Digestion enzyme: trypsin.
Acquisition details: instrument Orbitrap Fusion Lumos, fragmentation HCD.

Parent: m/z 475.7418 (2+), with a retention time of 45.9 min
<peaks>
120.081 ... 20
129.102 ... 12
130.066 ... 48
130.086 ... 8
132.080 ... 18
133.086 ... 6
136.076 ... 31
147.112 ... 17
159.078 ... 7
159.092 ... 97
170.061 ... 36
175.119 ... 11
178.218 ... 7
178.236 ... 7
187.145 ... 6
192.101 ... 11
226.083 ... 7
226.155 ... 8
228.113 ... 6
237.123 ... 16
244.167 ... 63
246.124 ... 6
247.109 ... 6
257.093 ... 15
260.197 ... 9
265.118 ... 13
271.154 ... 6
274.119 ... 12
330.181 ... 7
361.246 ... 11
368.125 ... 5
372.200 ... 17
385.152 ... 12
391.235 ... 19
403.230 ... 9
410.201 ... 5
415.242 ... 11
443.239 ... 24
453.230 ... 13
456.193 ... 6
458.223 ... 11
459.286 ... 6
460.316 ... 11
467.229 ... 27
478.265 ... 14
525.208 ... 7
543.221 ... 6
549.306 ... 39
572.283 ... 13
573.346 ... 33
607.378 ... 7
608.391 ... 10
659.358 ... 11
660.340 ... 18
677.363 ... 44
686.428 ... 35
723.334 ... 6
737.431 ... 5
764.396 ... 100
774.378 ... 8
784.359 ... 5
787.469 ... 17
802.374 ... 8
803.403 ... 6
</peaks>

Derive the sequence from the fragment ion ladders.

Converting the precursor at m/z 475.7418 (2+) to neutral mass gives 949.469 Da.

y series, read from the C-terminus, beginning at water plus a proton (19.018):
y1 147.112: +128.094 = K
y2 244.167: +97.055 = P
y3 391.235: +147.068 = F
y4 478.265: +87.030 = S
y5 549.306: +71.041 = A
y6 677.363: +128.057 = Q
y7 764.396: +87.033 = S
From the final y ion to the whole peptide (MH+): 186.08 = W

The matching sequence is WSQASFPK, which has a calculated mass of 949.466 Da.

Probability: 0.99
Interpreted peaks: y1 at 147.112 | y2 at 244.167 | y3 at 391.235 | y4 at 478.265 | y5 at 549.306 | y6 at 677.363 | y7 at 764.396 | b2 at 274.119 | y1-H2O at 129.102 | y1-NH3 at 130.086 | y2-H2O at 226.155 | y6-H2O at 659.358 | y6-NH3 at 660.340 | y6-H2O++ at 330.181 | b3-NH3 at 385.152 | b4-NH3 at 456.193 | b5-NH3 at 543.221 | a2 at 246.124 | precursor-NH3++ at 467.229 | int AS at 159.078 | imm(F) at 120.081 | imm(W) at 159.092
Likely interfering peptide: RTNAENEFVTIK (3+, m/z 474.59): y2 at 260.197 | y3 at 361.246 | b3 at 372.200 | b4 at 443.239 | y4 at 460.316 | b5 at 572.283